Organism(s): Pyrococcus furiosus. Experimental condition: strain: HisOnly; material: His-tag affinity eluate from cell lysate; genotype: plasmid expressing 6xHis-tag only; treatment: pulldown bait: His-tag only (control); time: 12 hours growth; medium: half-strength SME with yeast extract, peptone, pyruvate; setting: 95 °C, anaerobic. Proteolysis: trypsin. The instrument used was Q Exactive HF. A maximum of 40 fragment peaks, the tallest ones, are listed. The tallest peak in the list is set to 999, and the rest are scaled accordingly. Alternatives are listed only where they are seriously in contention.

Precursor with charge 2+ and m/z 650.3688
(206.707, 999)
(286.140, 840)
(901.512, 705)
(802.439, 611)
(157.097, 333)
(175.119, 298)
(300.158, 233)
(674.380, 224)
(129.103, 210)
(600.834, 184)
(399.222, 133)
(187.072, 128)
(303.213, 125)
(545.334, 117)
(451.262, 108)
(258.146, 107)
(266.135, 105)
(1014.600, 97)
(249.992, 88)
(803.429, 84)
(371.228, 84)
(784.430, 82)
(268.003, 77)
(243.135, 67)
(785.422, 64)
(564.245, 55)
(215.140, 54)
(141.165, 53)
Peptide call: VGEIVQELEKR (99%)
Elemental formula: C56H98N16O19
Ions assigned: {"129.103": "a2+", "157.097": "b2+", "175.119": "y1+", "187.072": "int. GE", "215.140": "int. EI-CO", "243.135": "int. EI", "258.146": "a3+", "286.140": "b3+", "300.158": "int. GEI", "303.213": "y2+", "371.228": "a4+", "399.222": "b4+", "451.262": "y7++", "545.334": "y4+", "600.834": "y10++", "674.380": "y5+", "784.430": "y6-H2O+", "785.422": "y6-NH3+", "802.439": "y6+", "901.512": "y7+", "1014.600": "y8+"}